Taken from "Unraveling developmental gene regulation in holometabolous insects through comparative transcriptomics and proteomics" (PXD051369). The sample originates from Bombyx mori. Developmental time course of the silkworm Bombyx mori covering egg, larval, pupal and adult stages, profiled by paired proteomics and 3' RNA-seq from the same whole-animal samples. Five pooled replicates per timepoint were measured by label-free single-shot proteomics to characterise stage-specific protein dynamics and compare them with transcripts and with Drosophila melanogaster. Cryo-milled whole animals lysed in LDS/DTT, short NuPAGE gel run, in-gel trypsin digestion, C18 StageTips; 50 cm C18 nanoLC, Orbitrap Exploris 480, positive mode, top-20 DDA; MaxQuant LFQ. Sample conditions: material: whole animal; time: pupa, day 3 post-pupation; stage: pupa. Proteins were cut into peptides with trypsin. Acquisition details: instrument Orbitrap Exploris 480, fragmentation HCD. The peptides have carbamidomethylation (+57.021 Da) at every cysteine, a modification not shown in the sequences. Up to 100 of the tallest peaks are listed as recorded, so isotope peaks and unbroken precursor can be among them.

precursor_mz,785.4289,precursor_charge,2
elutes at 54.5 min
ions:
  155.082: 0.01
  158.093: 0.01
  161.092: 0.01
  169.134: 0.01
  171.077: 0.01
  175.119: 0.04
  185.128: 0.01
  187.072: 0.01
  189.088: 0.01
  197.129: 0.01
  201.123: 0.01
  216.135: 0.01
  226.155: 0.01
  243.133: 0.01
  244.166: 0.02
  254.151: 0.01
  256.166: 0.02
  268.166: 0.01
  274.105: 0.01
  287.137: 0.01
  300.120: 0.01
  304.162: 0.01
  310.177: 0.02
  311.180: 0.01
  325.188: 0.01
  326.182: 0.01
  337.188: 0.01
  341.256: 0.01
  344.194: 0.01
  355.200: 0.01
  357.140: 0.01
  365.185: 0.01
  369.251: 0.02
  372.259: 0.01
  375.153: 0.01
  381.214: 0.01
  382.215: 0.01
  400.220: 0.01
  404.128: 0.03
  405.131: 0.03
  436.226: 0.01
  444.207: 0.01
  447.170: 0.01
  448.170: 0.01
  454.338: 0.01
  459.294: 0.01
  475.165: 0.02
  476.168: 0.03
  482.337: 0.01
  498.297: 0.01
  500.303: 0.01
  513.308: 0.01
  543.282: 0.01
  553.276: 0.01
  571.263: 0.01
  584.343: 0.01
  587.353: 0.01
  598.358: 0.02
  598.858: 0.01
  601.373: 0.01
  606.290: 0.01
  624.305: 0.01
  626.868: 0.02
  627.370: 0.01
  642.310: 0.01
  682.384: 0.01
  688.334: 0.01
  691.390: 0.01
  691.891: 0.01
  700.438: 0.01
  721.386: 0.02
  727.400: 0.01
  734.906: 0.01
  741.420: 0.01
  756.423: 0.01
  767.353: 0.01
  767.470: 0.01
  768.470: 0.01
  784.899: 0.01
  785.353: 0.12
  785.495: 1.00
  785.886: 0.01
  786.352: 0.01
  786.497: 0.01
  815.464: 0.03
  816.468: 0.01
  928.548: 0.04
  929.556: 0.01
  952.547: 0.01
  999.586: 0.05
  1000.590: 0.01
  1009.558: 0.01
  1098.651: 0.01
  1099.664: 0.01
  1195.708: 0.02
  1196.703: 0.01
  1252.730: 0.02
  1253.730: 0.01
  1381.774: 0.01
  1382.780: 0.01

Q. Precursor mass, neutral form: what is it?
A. Mass (neutral) 1568.843 Da, computed as (m/z − 1.00728) × 2.

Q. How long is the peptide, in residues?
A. 15 residues long.

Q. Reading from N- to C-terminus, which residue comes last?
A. Lysine, i.e. K.

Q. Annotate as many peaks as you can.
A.
155.08	int(GP)
161.09	a2
169.13	int(PV-28)
171.08	b2-18
185.13	int(AI)
187.07	int(EG)
189.09	b2
197.13	int(PV)
216.14	int(SK)
226.16	y2-18
244.17	y2
254.15	int(GPV)
268.17	int(PVA)
274.11	int(SEG)
300.12	b3-18
325.19	int(GPVA)
326.18	int(QSK-18)
344.19	int(QSK)
357.14	b4-18
372.26	y3
375.15	b4
444.21	int(DIQS)
459.29	y4
587.35	y5
598.36	y11^2
598.86	y11^2 M+1
624.31	b7-18
626.87	y12^2
627.37	y12^2 M+1
642.31	b7
682.38	y13-18^2
691.39	y13^2
691.89	y13^2 M+1
700.44	y6
734.91	y14^2
815.46	y7
816.47	y7 M+1
928.55	y8
929.56	y8 M+1
999.59	y9
1000.59	y9 M+1
1098.65	y10
1195.71	y11
1196.70	y11 M+1
1252.73	y12
1253.73	y12 M+1
1381.77	y13
1382.78	y13 M+1

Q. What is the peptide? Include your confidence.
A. {"TSEGPVAIDIQSKPK": "99%"}

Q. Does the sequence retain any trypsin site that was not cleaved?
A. Missed cleavages: none.

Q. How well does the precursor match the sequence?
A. The calculated m/z comes out at 785.4278, for an error of +1.4 ppm.

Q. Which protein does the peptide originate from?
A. Nesprin-1 (A0A8R2LZE5), residues 13372 to 13386 (not unique: other genes encoding it, 8).